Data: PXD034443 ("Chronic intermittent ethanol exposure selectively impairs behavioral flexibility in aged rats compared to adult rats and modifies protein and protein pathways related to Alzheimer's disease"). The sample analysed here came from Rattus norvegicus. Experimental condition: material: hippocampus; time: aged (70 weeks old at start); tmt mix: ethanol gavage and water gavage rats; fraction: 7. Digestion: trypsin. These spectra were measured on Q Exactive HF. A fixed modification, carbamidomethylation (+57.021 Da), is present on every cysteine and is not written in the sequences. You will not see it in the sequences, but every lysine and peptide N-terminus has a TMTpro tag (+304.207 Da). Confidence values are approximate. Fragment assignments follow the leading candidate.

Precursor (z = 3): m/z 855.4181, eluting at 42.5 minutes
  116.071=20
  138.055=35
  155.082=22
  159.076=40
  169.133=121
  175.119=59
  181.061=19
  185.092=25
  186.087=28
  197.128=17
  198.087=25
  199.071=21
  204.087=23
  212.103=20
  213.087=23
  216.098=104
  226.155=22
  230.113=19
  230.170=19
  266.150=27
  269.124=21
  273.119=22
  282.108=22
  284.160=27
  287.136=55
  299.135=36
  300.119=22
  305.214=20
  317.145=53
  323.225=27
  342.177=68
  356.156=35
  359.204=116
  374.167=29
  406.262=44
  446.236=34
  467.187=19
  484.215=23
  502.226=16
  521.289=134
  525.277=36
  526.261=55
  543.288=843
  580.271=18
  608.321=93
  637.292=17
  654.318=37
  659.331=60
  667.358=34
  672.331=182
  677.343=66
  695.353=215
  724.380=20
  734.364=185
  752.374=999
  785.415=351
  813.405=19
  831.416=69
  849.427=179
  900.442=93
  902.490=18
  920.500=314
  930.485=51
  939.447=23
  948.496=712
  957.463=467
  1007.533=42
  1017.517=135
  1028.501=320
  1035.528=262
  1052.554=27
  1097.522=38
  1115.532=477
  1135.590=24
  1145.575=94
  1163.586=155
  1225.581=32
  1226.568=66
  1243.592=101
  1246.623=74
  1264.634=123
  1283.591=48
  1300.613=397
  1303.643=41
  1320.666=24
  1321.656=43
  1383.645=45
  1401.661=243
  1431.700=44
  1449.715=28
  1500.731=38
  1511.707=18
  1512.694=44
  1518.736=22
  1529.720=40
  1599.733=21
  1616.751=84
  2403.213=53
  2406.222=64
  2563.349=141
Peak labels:
175.119,y1
359.204,y3
446.236,y4
543.288,y5
672.331,y6
785.415,y7
900.442,y8
957.463,y9
1028.501,y10
1115.532,y11
1243.592,y12
1300.613,y13
1401.661,y14
1529.720,y15
1616.751,y16
406.262,b1
521.289,b2
608.321,b3
695.353,b4
752.374,b5
849.427,b6
948.496,b7
1035.528,b8
1163.586,b9
1264.634,b10
1321.656,b11
1449.715,b12
342.177,y3-NH3
525.277,y5-H2O
526.261,y5-NH3
654.318,y6-H2O
939.447,y9-H2O
1097.522,y11-H2O
1225.581,y12-H2O
1226.568,y12-NH3
1283.591,y13-NH3
1383.645,y14-H2O
1511.707,y15-H2O
1512.694,y15-NH3
1599.733,y16-NH3
677.343,b4-H2O
734.364,b5-H2O
831.416,b6-H2O
930.485,b7-H2O
1017.517,b8-H2O
1145.575,b9-H2O
1246.623,b10-H2O
1303.643,b11-H2O
1431.700,b12-H2O
1518.736,b13-H2O
667.358,a4
724.380,a5
920.500,a7
1007.533,a8
1135.590,a9
155.082,int GP
159.076,int TG
169.133,int PV-CO
185.092,int PS
186.087,int GQ
197.128,int PV
198.087,int SQ-H2O
212.103,int QT-H2O
216.098,int SQ
230.113,int QT
266.150,int PVS-H2O
269.124,int QTG-H2O
273.119,int GQS
284.160,int PVS
287.136,int QTG
299.135,int SQT-H2O
317.145,int SQT
374.167,int SQTG
305.214,intact tag
Proposed peptide: TDSSGPVSQTGQSAGDLEPSPSR
Conf.: 99%
Calculated monoisotopic mass: 2563.2323 Da
Mass error: +0.1 ppm
Cleavages seen: 21 of 22
Protein match: Rho guanine nucleotide exchange factor 26 (Arhgef26, D4A1D2)
Neutral mass: 2563.232 Da
Order taken from the database: P21-S22